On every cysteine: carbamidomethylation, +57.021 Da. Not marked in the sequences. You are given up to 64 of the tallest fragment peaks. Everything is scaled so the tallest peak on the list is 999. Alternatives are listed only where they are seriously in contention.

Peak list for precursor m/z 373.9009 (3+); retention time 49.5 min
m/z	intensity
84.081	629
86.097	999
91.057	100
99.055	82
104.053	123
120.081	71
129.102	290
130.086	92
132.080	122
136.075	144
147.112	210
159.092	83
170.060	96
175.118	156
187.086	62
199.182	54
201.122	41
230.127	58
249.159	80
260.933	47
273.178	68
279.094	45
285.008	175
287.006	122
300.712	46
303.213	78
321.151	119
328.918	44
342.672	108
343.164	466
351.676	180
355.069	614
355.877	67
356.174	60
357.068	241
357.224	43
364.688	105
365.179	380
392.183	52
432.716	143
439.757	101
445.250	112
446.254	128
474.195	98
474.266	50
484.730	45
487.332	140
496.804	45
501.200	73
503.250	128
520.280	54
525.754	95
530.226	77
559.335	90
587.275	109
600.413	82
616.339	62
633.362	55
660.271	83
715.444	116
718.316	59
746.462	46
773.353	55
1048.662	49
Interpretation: KLYDLIAKR
How sure: 99%
Runners-up: -
Mods: none | Elemental formula: C52H90N14O13 | Share of listed intensity explained: 33% | Cleavages seen: 6 of 8 | Protein match: DNA topoisomerase 3 (topB, A0ABM5M4I6) | Residues: 386-394 | Taxon: Bacillus atrophaeus
Peak assignments:
- y1, 175.118
- y2, 303.213
- y4, 487.332
- y5, 600.413
- y5++, 300.712
- y6, 715.444
- y7++, 439.757
- b4, 520.280
- b5, 633.362
- y3-NH3, 357.224
- b4-NH3, 503.250
- b5-NH3, 616.339
- internal-LYD, 392.183
- Imm-K-NH3, 84.081
- Imm-L/I, 86.097
- Imm-Y, 136.075

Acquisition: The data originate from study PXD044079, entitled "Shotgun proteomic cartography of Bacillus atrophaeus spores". Source species: Bacillus atrophaeus ATCC 9372. Conditions of this sample: strain: ATCC 9372; material: spores; extract: SDS-PAGE single band, trypsin digest. The sample was digested using trypsin. MS used: Q Exactive HF.